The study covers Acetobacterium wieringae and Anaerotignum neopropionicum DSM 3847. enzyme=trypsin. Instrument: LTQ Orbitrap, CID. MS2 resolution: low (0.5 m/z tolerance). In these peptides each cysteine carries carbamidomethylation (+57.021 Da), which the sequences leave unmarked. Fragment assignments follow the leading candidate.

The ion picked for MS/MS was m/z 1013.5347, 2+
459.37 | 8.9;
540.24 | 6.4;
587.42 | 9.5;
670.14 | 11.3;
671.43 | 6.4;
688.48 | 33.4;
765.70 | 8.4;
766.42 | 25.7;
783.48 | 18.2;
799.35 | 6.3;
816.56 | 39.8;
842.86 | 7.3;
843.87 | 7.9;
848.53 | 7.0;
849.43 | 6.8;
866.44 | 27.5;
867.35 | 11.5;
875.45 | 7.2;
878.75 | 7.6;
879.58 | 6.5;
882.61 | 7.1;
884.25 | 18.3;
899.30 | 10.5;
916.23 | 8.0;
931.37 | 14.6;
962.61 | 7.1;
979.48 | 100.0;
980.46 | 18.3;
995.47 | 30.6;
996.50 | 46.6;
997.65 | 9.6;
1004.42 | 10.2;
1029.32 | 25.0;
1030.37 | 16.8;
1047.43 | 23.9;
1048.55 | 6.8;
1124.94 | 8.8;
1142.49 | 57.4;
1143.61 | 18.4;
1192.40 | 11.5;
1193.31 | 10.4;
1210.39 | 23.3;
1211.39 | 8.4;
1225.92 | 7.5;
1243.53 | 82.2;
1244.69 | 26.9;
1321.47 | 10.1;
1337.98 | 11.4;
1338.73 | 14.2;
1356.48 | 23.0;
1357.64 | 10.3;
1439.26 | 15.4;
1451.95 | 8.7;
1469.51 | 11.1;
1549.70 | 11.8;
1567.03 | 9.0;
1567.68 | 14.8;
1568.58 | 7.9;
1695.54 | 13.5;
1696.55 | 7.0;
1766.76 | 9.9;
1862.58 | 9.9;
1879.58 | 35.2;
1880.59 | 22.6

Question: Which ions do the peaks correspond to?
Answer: y4 at 459.37, b5-NH3 at 540.24, y5 at 587.42, b6 at 670.14, y6-NH3 at 671.43, y6 at 688.48, b7-NH3 at 766.42, b7 at 783.48, y7-NH3 at 799.35, y7 at 816.56, b8-H2O at 866.44, b8 at 884.25, y8 at 979.48, y8 13C at 980.46, prec-H2O++ at 1004.42, b9-H2O at 1029.32, b9 at 1047.43, b9 13C at 1048.55, y9 at 1142.49, y9 13C at 1143.61, b10-H2O at 1192.40, b10-H2O 13C at 1193.31, b10 at 1210.39, b10 13C at 1211.39, y10 at 1243.53, y10 13C at 1244.69, b11-NH3 at 1321.47, b11 or y11-H2O at 1338.73, y11 at 1356.48, y11 13C at 1357.64, y12 at 1469.51, b13-H2O at 1549.70, b13 at 1567.68, b13 13C at 1568.58, b14 at 1695.54, b14 13C at 1696.55, b15 at 1766.76, b16 at 1879.58, b16 13C at 1880.59

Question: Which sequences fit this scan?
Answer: LANEELLTYYQTQQALK (confidence 0.99)